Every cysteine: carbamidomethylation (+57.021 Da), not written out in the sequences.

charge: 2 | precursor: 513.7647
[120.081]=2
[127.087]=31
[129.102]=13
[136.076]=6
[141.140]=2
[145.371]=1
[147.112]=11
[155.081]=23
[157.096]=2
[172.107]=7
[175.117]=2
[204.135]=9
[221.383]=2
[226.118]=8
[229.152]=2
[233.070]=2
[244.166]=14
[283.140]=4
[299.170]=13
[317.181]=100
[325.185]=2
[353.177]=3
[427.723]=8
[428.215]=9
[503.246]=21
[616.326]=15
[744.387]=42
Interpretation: GPQGALGEP(+15.99)GK
Chance of being right: 0.90
Elemental formula: C43H71N13O16
Monoisotopic mass: 1025.5142 Da
Error: +0.7 ppm
Matched intensity: 87%
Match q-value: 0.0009
Organism: Homo sapiens
Fragment ions: 127.087 is a2, 129.102 is y1-18, 147.112 is y1, 155.081 is b2, 204.135 is y2, 226.118 is internal-PQ, 283.140 is b3, 299.170 is y3-18, 317.181 is y3, 427.723 is y9-18^2+, 428.215 is y4-18, 503.246 is y5, 616.326 is y6, 744.387 is y8

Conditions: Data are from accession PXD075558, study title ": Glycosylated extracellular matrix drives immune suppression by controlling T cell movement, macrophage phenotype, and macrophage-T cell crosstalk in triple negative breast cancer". The sample is from Homo sapiens. ECM-focused proteomics of decellularized human triple-negative breast cancer tissue, including matched adjacent tissue. Digestion: trypsin. MS instrument: Q Exactive.